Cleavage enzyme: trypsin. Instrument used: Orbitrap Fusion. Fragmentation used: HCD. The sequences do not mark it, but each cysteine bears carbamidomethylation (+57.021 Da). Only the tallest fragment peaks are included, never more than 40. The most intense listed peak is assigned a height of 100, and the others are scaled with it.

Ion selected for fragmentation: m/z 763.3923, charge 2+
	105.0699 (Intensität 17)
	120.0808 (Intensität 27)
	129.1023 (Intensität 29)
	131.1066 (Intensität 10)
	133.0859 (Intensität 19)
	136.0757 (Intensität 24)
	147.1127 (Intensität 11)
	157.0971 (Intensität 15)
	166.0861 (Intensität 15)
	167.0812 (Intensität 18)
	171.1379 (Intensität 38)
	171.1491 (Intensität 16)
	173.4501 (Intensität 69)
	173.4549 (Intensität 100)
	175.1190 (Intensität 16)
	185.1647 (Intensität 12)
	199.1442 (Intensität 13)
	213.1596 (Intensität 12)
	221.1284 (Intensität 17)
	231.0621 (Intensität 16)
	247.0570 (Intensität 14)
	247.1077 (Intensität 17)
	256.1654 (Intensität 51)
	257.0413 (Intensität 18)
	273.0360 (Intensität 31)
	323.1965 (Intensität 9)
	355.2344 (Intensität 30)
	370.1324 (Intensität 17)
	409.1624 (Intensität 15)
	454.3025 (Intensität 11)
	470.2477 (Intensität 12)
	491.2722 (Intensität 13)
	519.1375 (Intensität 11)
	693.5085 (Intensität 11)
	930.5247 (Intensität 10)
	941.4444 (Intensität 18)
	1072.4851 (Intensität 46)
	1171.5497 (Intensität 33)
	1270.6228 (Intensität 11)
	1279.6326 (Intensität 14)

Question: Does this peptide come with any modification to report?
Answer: No, nothing to report.

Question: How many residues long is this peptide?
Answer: The peptide has 14 residues.

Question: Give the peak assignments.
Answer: 256.1654 [b3+] | 1072.4851 [y9+] | 1171.5497 [y10+] | 355.2344 [b4+] | 129.1023 [a2+] | 941.4444 [y8+] | 175.1190 [y1+] | 157.0971 [b2+] | 470.2477 [y4+] | 454.3025 [b5+] | 1270.6228 [y11+]

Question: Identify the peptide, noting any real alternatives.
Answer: GVVVVMNDEIHSAR, high, 99%